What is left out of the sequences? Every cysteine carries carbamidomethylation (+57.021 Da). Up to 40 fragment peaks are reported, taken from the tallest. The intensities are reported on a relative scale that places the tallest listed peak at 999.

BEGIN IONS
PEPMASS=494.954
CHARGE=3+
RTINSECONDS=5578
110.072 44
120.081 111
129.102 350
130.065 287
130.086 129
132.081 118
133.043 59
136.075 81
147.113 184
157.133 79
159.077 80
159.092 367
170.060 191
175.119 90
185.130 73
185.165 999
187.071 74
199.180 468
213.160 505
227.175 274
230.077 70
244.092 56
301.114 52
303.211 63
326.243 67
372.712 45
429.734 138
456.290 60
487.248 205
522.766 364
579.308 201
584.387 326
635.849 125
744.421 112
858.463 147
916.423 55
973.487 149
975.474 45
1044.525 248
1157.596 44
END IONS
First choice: LVILAN[Deamidated]NCPALRK
Confidence: 99%
Share of listed intensity explained: 78%; Bonds covered: 9 of 12; Protein match: Large ribosomal subunit protein eL30 (RPL30, P62888); Residues the ladder does not order: L1-V2, P9-L11
Matched peaks: {"185.17": "a2+", "213.16": "b2+", "199.18": "int IL-CO", "522.77": "y9++", "129.10": "y1-H2O+", "584.39": "y5+", "227.18": "int IL", "1044.53": "y9+", "487.25": "y8++", "579.31": "y10++", "147.11": "y1+", "973.49": "y8+", "858.46": "y7+", "429.73": "y7++", "130.09": "y1-NH3+", "635.85": "y11++", "744.42": "y6+", "159.08": "int AN[Deamidated]-CO", "157.13": "int LA-CO", "187.07": "int AN[Deamidated]", "185.13": "int LA", "230.08": "int N[Deamidated]N", "326.24": "b3+", "303.21": "y2+", "133.04": "imm(C(cam))", "301.11": "int AN[Deamidated]N", "372.71": "y6++"}

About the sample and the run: Material from Homo sapiens was analysed. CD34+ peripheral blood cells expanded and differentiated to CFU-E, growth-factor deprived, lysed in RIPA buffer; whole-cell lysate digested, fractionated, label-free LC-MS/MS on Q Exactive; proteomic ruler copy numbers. Sample conditions: strain: primary erythroid progenitor (CFU-E) cells; material: whole cell lysate; clinical group: healthy donor; treatment: unstimulated, growth factor deprived; method: label-free LC-MS/MS, Q Exactive. The proteins were cleaved with trypsin. Acquired with HCD fragmentation.